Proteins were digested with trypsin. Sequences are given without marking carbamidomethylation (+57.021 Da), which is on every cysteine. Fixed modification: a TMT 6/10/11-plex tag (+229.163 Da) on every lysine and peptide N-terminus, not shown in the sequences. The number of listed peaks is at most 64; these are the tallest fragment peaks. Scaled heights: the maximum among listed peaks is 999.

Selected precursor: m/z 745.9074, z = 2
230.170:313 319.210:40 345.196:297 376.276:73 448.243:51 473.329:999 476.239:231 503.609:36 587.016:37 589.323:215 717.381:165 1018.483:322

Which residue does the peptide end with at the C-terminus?
K, lysine.

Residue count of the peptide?
Residue count: 8.

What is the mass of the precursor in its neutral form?
Using (m/z − 1.00728) × 2, the mass is 1489.800 Da.

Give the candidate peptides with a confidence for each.
1) DMLQWDPK 99%

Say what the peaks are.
[(473.329, "y2"), (1018.483, "b6"), (230.170, "cleaved tag"), (345.196, "b1"), (476.239, "b2"), (589.323, "b3"), (717.381, "b4"), (376.276, "y1"), (448.243, "a2")]